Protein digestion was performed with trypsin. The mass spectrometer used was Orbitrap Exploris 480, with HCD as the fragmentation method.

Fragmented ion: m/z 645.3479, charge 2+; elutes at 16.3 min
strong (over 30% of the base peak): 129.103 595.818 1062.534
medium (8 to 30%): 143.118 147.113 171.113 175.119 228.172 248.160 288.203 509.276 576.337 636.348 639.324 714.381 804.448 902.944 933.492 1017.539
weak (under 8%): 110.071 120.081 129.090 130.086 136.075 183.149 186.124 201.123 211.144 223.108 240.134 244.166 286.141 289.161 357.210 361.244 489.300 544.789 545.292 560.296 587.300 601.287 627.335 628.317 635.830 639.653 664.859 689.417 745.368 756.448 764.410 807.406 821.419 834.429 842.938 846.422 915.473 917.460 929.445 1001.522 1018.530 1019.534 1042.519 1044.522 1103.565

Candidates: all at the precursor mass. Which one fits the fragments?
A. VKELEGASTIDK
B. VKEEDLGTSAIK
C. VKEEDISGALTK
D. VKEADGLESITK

C, i.e. VKEEDISGALTK. b and y ions matched: 7 for A, 10 for B, 14 for C and 9 for D.

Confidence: 90%
Peak identities:
129.103  y1-18
130.086  y1-17
147.113  y1
201.123  internal-IS
211.144  b2-17
228.172  b2
248.160  y2
357.210  b3
361.244  y3
489.300  y5
576.337  y6
587.300  y11-17^2+
595.818  y11^2+
601.287  b5
636.348  precursor-18^2+
689.417  y7
804.448  y8
915.473  y9-18
929.445  b9
933.492  y9
1044.522  y10-18
1062.534  y10